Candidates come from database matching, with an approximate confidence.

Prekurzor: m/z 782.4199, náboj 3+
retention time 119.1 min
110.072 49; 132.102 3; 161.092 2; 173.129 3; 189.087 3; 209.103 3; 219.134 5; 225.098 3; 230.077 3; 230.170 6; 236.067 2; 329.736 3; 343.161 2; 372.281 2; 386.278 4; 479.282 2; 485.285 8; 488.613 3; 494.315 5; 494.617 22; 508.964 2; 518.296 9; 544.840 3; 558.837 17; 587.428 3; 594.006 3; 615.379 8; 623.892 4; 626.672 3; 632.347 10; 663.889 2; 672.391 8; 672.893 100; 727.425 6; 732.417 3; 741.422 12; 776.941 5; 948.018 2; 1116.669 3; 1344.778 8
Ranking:
1. [TMT6plex]-K[TMT6plex]AISEELDHALNDMTSI	confident, 99%
Mods: a TMT 6/10/11-plex tag on the N-terminus and a TMT 6/10/11-plex tag on K1
Calculated mass: 2344.2350 Da
Bond coverage: 12 of 16
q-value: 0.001
Measured neutral mass: 2344.238 Da
Cleavage: one end was not made by the enzyme
Labelled peaks:
110.072	immonium H
132.102	y1
161.092	internal-TS-CO
189.087	internal-TS
209.103	internal-HA
219.134	y2
230.077	internal-ND
230.170	whole tag
329.736	b2 2+
343.161	internal-LND
386.278	b3 2+
494.315	b5 2+
558.837	b6 2+
587.428	b1
615.379	b7 2+
663.889	b8-H2O 2+
672.893	b8 2+
732.417	b9-H2O 2+
741.422	b9 2+
776.941	b10 2+
948.018	b13 2+
1116.669	b6
1344.778	b8

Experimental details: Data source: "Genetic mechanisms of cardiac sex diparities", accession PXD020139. The sample comes from Mus musculus. The sample: material: heart; mixed conditions: sexes and strains or genotypes in one TMT set; fraction: 3. Enzymatic digestion was performed using trypsin. The mass spectrometer used was Q Exactive HF, with HCD as the fragmentation method.